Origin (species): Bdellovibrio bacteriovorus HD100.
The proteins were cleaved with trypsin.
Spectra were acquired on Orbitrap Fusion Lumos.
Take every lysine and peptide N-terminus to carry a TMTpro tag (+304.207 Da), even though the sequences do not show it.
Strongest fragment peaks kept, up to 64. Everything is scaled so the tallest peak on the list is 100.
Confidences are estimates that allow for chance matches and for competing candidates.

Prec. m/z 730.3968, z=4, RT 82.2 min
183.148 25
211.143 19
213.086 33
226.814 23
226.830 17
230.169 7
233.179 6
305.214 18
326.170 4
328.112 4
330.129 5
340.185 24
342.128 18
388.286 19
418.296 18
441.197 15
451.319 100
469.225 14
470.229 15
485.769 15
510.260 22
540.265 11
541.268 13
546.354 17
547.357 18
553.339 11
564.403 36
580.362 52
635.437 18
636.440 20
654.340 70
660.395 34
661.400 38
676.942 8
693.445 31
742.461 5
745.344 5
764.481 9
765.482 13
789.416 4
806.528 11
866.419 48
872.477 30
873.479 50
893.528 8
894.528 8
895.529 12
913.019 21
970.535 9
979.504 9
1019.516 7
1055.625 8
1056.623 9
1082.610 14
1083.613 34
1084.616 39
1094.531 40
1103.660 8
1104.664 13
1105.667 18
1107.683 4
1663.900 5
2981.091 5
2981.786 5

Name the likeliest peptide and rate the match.
FSDPDLDPDEMNKLIEK
Certainty: 99%

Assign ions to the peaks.
305.214 = tag ion, 326.170 = int. PDL, 328.112 = int. DPD, 342.128 = int. PDE, 441.197 = int. DPDL, 451.319 = y1, 580.362 = y2, 654.340 = b3, 676.942 = y6(2+), 693.445 = y3, 742.461 = y7(2+), 806.528 = y4, 866.419 = b5, 913.019 = y10(2+), 970.535 = y11(2+), 979.504 = b6, 1019.516 = int. PDEMNK, 1094.531 = b7
Looks chimeric with: IQNPDPLPLEEAIK, charge 3, m/z 729.10; its peaks: 546.354 = b2, 564.403 = y2, 635.437 = y3, 660.395 = b3, 764.481 = y4, 872.477 = b5, 893.528 = y5, 1082.610 = b7, 1103.660 = y7